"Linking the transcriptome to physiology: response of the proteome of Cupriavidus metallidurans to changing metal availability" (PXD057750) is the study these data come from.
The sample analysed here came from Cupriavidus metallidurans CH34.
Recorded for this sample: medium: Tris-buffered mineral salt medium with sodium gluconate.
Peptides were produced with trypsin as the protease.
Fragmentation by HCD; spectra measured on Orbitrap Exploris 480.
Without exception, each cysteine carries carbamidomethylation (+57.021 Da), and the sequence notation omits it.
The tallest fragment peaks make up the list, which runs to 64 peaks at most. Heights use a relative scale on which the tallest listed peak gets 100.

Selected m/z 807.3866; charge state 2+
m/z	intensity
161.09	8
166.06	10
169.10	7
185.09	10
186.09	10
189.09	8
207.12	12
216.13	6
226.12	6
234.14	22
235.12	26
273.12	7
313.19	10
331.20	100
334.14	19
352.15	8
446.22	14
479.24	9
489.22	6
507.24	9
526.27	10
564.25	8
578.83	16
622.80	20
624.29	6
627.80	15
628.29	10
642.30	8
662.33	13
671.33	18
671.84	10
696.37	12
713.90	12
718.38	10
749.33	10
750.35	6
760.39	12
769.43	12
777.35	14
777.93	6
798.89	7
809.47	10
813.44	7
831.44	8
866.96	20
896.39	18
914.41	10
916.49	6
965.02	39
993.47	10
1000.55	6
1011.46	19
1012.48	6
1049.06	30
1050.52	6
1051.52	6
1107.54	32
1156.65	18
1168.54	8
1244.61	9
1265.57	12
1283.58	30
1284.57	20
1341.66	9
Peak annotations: SP internal at 185.09, b3 at 186.09, PH-CO internal at 207.12, y2-H2O at 216.13, y2 at 234.14, PH internal at 235.12, b4 at 273.12, y3-H2O at 313.19, y3 at 331.20, y4 at 446.22, a6 at 479.24, b6-H2O at 489.22, b6 at 507.24, b7 at 564.25, y13++ at 622.80, b15++ at 642.30, y14-H2O++ at 662.33, y14++ at 671.33, y7 at 718.38, b10 at 749.33, prec-NH3++ at 798.89, b11 at 896.39, y11 at 1050.52, y12 at 1107.54, b14 at 1168.54, y13 at 1244.61, b15-H2O at 1265.57, b15 at 1283.58, y14 at 1341.66
What it could be:
#1 GGASPHGGGAFSGKDPSK [high]
Theoretical neutral mass: 1612.7594 Da; Backbone bonds with an ion: 10 of 17; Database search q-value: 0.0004; Observed mass: 1612.759 Da; Termini: one end was not made by the enzyme